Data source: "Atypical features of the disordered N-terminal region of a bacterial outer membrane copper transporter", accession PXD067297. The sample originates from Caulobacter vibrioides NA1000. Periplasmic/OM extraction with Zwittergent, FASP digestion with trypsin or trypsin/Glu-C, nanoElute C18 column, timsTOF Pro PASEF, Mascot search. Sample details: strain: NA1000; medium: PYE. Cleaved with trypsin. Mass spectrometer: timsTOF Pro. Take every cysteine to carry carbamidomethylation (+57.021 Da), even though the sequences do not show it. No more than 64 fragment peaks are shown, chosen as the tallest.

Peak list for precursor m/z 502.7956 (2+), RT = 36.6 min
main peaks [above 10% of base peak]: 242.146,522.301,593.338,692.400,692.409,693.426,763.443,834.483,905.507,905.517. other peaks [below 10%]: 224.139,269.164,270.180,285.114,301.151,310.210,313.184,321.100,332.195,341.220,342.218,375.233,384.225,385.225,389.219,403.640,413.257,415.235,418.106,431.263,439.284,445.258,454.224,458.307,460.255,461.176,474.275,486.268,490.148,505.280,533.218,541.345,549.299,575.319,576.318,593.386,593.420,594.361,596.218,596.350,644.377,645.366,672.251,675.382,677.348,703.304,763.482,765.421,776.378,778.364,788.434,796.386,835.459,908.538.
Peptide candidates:
* VAAAVAFLSR (0.99)
Mods: none
Formula: C46H77N13O12
Mass error: -4.8 ppm
Cleavages seen: 7 of 9
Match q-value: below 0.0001
Protein: S-layer protein (rsaA, P35828)
Location: 156-165
Measured neutral mass: 1003.577 Da
Peptide ends: one end was not made by the enzyme
Residues whose order the peaks leave open: L8-R10
Matched peaks: 224.139 is b3-H2O; 242.146 is b3; 313.184 is b4; 332.195 is int(AFL); 375.233 is y3; 389.219 is int(AVAF); 431.263 is int(VAFL); 505.280 is y4-NH3; 522.301 is y4; 576.318 is y5-NH3; 593.338 is y5; 675.382 is y6-NH3; 692.409 is y6; 763.443 is y7; 834.483 is y8; 905.517 is y9